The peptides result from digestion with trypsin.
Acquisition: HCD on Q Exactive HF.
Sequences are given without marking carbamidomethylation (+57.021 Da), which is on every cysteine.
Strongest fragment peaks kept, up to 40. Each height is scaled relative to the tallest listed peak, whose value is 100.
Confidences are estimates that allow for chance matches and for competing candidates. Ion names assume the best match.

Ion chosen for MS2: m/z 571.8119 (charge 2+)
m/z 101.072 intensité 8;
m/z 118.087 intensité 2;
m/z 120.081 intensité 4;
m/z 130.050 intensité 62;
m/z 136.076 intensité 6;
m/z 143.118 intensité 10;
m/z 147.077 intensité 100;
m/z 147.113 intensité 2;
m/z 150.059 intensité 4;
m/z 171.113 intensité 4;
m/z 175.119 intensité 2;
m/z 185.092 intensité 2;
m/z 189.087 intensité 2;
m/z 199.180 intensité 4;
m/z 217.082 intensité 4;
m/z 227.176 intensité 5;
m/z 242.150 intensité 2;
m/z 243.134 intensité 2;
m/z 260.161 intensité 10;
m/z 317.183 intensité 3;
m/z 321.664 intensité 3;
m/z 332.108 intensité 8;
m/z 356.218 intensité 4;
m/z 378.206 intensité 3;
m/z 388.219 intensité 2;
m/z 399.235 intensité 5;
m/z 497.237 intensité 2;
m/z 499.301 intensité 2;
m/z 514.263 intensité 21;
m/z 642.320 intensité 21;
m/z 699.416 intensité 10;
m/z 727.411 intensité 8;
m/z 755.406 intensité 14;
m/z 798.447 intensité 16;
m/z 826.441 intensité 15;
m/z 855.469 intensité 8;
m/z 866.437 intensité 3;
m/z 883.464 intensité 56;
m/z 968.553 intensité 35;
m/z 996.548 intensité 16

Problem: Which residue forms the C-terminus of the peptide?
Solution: Glutamine, i.e. Q.

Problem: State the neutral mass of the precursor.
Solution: The expression (m/z − 1.00728) × 2 evaluates to 1141.609 Da.

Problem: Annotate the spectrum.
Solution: 147.077 y1+ | 130.050 y1-NH3+ | 883.464 b8+ | 968.553 a9+ | 642.320 b5+ | 514.263 b4+ | 996.548 b9+ | 798.447 a7+ | 826.441 b7+ | 755.406 b6+ | 143.118 int. GL-CO | 260.161 y2+ | 727.411 a6+ | 855.469 a8+ | 101.072 imm Q | 399.235 b3+ | 171.113 int. GL | 317.183 y3+ | 378.206 b6++ | 321.664 b5++ | 866.437 b8-NH3+ | 497.237 b4-NH3+ | 242.150 y2-H2O+ | 243.134 y2-NH3+ | 388.219 y4+

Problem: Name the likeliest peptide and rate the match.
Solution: RLEDQLAGLQ
P(correct): 99%

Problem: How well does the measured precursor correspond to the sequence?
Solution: The theoretical value, m/z 571.8118, yields a relative error of +0.1 ppm.

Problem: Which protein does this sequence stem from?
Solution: SUN domain-containing protein 2 (SUN2, Q9UH99), residues 413 to 422.